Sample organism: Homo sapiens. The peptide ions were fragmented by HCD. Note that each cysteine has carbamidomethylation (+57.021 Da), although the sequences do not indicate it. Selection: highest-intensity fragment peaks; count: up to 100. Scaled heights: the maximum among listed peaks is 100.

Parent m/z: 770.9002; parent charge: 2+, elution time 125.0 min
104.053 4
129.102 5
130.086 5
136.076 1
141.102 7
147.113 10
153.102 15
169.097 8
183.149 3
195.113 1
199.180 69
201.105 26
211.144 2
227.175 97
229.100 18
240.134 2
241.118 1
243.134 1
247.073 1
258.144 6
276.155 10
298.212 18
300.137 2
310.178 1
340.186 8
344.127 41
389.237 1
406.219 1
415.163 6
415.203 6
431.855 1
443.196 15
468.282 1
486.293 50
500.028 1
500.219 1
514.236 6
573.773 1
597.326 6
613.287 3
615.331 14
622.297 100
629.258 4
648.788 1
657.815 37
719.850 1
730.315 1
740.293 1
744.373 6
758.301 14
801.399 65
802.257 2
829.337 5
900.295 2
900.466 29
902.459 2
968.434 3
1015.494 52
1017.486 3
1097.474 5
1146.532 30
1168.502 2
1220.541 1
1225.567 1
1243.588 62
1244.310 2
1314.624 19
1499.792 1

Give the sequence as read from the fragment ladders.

Precursor m/z = 770.9002, charge = 2+, neutral mass = 1539.786 Da.

The y ions, taken from the C-terminus, build up from water plus a proton (19.018):
y1 147.113: +128.095 = K
y2 276.155: +129.042 = E
y3 389.237: +113.082 = L/I
y4 486.293: +97.056 = P
y5 615.331: +129.038 = E
y6 744.373: +129.042 = E
y7 801.399: +57.026 = G
y8 900.466: +99.067 = V
y9 1015.494: +115.028 = D
y10 1146.532: +131.038 = M
y11 1243.588: +97.056 = P
y12 1314.624: +71.036 = A
Taking the last y ion from MH+ leaves 226.17 = a gap consistent with L/I + L/I

b ions read from the N-terminal end; the starting point is a proton (1.007):
b2 227.175: +226.168 = a gap consistent with L/I + L/I
b3 298.212: +71.037 = A

Reading, N- to C-terminus: {226.168}APMDVGEEPLEK (unresolved stretches are given as masses). Read L as L or I.

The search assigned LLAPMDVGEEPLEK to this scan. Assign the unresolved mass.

Gap 226.168 -> LL (226.168)
Its calculated mass is 1539.785 Da, and the precursor gives 1539.786.

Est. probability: 0.99
Ion assignments: immonium M 104.053, y1-H2O 129.102, y1-NH3 130.086, int. AP-CO 141.102, y1 147.113, int. AP 169.097, int. PL-CO 183.149, a2 199.180, int. PM-CO 201.105, int. PL 211.144, b2 227.175, int. PM 229.100, int. LE 243.134, int. MD 247.073, y2-H2O 258.144, y2 276.155, b3 298.212, int. APM 300.137, int. EPL 340.186, int. PMD 344.127, y3 389.237, int. APMD 415.163, int. PMDV 443.196, y4-H2O 468.282, y4 486.293, int. PMDVG 500.219, y10^2+ 573.773, y5-H2O 597.326, y11-H2O^2+ 613.287, y5 615.331, y11^2+ 622.297, int. PMDVGE 629.258, y12^2+ 657.815, y6 744.373, y7 801.399, y8 900.466, y9 1015.494, y10 1146.532, y11-H2O 1225.567, y11 1243.588, y12 1314.624